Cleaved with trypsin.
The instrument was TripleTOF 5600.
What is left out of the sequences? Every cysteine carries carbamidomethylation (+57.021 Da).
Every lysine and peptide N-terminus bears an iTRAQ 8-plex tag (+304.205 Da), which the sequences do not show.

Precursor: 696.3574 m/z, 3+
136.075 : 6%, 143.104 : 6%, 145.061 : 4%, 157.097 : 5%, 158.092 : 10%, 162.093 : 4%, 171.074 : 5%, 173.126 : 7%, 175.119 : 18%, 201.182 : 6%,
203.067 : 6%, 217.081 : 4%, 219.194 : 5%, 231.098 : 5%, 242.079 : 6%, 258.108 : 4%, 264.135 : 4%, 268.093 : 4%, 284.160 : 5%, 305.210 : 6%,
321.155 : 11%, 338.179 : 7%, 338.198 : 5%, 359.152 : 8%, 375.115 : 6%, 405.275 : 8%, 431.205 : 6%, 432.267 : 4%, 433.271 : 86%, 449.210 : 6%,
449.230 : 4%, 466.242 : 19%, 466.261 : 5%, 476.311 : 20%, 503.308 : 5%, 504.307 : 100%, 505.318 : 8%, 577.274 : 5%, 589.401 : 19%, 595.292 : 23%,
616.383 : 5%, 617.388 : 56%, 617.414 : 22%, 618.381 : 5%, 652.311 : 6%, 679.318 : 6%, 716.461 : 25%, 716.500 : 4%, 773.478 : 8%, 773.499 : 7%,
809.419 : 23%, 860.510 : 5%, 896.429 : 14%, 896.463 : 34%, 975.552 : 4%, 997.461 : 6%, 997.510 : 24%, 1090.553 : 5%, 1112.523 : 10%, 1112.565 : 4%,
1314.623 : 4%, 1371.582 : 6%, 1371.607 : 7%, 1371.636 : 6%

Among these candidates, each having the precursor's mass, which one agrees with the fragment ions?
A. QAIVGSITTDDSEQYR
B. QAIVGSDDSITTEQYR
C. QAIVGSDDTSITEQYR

Best fit: C

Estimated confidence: 0.99
Annotation: 175.119 y1 | 338.179 y2 | 466.242 y3 | 595.292 y4 | 809.419 y6 | 896.463 y7 | 997.510 y8 | 1112.523 y9 | 1371.607 y12 | 433.271 b1 | 504.307 b2 | 617.388 b3 | 716.461 b4 | 773.478 b5 | 860.510 b6 | 975.552 b7 | 1090.553 b8 | 158.092 y1-NH3 | 321.155 y2-NH3 | 449.210 y3-NH3 | 577.274 y4-H2O | 405.275 a1 | 476.311 a2 | 589.401 a3 | 145.061 GS internal | 157.097 VG internal | 203.067 SD internal | 217.081 DT internal | 231.098 TE internal | 258.108 EQ internal | 375.115 GSDD internal | 136.075 immonium Y